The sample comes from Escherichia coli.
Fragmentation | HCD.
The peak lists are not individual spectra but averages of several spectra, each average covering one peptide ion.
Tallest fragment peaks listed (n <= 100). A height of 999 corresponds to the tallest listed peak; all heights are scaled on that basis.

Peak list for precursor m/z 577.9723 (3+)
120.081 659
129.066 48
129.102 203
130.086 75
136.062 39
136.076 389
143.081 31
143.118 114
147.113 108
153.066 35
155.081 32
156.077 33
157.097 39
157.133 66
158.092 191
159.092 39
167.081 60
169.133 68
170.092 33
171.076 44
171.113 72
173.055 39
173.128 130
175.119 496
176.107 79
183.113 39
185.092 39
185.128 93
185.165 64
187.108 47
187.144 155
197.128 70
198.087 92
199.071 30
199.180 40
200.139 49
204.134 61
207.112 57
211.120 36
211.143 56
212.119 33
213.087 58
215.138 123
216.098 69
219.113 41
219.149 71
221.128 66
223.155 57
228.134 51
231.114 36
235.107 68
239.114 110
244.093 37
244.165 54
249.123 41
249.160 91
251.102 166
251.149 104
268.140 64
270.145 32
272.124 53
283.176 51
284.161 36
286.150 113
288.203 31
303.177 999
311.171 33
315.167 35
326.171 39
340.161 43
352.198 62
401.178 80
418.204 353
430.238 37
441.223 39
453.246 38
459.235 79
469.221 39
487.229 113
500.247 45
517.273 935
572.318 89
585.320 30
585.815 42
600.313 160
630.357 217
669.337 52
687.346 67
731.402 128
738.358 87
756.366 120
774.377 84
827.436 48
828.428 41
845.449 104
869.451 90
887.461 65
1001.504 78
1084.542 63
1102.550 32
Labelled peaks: y(1) +R (175.119), y(3) +GA (303.177), y(4) +D (418.204), y(5) +V (517.273), y(6) +I (630.357), y(7) +T (731.402), y(8) +N (845.449), b(2) +FT (249.123), b(4) +TH (487.229), b(5) +L (600.313), b(6) +S (687.346), b(7) +S (774.377), b(8) +L (887.461), b(9) +N (1001.504), b(10) +T (1102.550), y(1)-NH3 (158.092), y(3)-NH3 (286.150), y(4)-NH3 (401.178), y(5)-NH3 (500.247), y(8)-H2O (827.436), b(2)-H2O (231.114), b(4)-H2O (469.221), b(6)-H2O (669.337), b(7)-H2O (756.366), b(8)-H2O (869.451), b(10)-H2O (1084.542), a(2) (221.128), a(4) (459.235), a(5) (572.318), int. GA (129.066), int. DG (173.055), int. TI-CO (187.144), int. TI-H2O (197.128), int. NT-H2O (198.087), int. LN-CO (200.139), int. TH-CO (211.120), int. TI (215.138), int. NT (216.098), int. HL-CO (223.155), int. LN (228.134), int. TH (239.114), int. DGA (244.093), int. HL (251.149), int. VDG (272.124), int. SLN (315.167), int. TTH (340.161), int. THL (352.198), int. TTHL (453.246), immonium F (120.081), y(8)-H2O 13C (828.428)
Peptide call: FTTHLSSLNTIVDGAR
Conf.: secure
Not ruled out: none
Matched intensity: 68% | Cleavages seen: 12 of 15 | Residues whose order the peaks leave open: F1-T2, T3-H4, G14-A15